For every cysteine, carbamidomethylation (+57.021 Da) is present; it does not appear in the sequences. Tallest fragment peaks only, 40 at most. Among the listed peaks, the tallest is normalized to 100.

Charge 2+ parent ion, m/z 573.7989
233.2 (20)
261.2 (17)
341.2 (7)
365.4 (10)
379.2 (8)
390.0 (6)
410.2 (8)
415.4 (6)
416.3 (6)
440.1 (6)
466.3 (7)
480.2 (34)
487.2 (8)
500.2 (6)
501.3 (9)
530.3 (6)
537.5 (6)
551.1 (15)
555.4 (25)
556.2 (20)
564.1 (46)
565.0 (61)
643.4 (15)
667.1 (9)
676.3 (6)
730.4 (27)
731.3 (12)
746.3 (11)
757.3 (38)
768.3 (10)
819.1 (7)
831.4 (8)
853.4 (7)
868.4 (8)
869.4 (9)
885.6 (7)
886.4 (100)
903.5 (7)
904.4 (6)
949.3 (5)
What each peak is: y3 = 365.4; y4 = 480.2; y5 = 643.4; y6 = 757.3; y6^2 = 379.2; y7 = 886.4; y8^2 = 500.2; b2 = 261.2; b5 = 667.1; b7 = 853.4; y7-H2O = 868.4; y7-NH3 = 869.4; b4-NH3 = 487.2; b8-NH3 = 949.3; a2 = 233.2; p-H2O^2 = 565.0
Candidate peptides:
1) FLENYDAIR(+6.02) (confidence 0.99)
Chemical formula: C46[13C]6H77N13O16 | Intensity explained: 57% | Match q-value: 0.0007 | Protein's organism: Mus musculus | Residues the ladder does not order: I8-R9

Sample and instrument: Sample species: Mus musculus. Sample conditions: strain: TtT/GF; material: cultured cells; silac mix: vehicle (light) and SB431542 TGFβ receptor I inhibitor (heavy); fraction: fraction 3. Protein digestion was performed with trypsin. Measured on LTQ Orbitrap. The fragment scans are low resolution (about ±0.5 m/z).